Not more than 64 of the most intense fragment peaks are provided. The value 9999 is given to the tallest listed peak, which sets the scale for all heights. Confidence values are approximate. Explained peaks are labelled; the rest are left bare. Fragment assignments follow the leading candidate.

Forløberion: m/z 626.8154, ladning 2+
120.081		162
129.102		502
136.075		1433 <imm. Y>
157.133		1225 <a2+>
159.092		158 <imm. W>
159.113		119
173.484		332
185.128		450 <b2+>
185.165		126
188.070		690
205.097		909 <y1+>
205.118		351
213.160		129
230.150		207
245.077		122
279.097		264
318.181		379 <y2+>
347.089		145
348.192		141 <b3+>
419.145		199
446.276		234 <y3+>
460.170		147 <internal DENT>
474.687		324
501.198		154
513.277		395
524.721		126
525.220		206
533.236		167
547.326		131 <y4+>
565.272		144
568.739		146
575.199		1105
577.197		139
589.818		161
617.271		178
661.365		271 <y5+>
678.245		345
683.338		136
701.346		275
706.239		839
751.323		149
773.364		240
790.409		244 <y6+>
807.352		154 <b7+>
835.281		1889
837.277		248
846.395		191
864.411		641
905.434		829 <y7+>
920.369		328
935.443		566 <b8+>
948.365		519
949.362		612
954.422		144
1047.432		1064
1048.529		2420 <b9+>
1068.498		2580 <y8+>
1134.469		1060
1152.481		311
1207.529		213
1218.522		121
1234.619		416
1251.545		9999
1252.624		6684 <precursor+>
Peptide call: ALYDENTKLW, 99%
Mods: none
Monoisotopic mass: 1251.6136 Da
Intensity explained: 42%
Backbone bonds with an ion: 8 of 9

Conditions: Species: Homo sapiens. Experimental condition: run type: fraction series; strain: SK-N-MC expressing HLA-A*02:01; material: cells; health: Ewing sarcoma; treatment: untreated; extract: HLA class I peptides (bb7.2 immunoprecipitation); fraction: 4. Prep note: protease digestion skipped. MS/MS acquired on Orbitrap Fusion.